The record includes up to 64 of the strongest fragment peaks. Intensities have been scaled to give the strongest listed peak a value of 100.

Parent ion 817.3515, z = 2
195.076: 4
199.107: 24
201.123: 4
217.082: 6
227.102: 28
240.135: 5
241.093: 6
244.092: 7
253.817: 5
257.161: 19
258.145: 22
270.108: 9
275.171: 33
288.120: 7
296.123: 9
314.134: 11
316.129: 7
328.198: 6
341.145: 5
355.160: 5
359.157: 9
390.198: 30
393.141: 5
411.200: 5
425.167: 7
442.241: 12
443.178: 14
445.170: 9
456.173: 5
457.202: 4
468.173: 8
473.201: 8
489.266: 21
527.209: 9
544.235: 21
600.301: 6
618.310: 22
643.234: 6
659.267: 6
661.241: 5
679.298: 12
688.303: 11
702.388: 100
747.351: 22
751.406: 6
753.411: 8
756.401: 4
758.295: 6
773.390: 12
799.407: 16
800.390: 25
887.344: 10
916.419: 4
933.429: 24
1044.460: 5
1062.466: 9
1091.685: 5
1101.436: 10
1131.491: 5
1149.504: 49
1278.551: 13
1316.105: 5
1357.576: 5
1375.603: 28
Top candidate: GSNPESEWEEVDQK, confident
Formula: C68H100N18O29
Precursor error: -1.2 ppm
Share of listed intensity explained: 60%
Cleavages seen: 10 of 13
Species: Chlorobaculum tepidum
Observed mass: 1632.688 Da
Residues the ladder does not order: G1-N3, Q13-K14
Explained peaks:
m/z 199.11: int. PE-CO
m/z 217.08: int. ES
m/z 227.10: int. PE
m/z 241.09: b3-H2O+
m/z 244.09: int. DQ
m/z 257.16: y2-H2O+
m/z 258.15: y2-NH3+
m/z 275.17: y2+
m/z 296.12: int. PES-H2O
m/z 314.13: int. PES
m/z 316.13: int. EW
m/z 341.15: int. NPE
m/z 390.20: y3+
m/z 443.18: int. PESE
m/z 445.17: int. EWE
m/z 468.17: b5-NH3+
m/z 489.27: y4+
m/z 544.24: int. WEEV
m/z 600.30: y5-H2O+
m/z 618.31: y5+
m/z 679.30: y11-H2O++
m/z 688.30: y11++
m/z 747.35: y6+
m/z 758.30: int. PESEWE
m/z 887.34: b8+
m/z 933.43: y7+
m/z 1044.46: y8-H2O+
m/z 1062.47: y8+
m/z 1131.49: y9-H2O+
m/z 1149.50: y9+
m/z 1278.55: y10+
m/z 1375.60: y11+

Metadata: Sample organism: Chlorobaculum tepidum TLS. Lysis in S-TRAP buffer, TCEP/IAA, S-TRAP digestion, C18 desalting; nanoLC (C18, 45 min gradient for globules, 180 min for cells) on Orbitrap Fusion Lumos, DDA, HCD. Experimental condition: material: whole cell lysate; time: 40 hours post incubation. Enzymatic digestion was performed using trypsin. Fragmentation by HCD.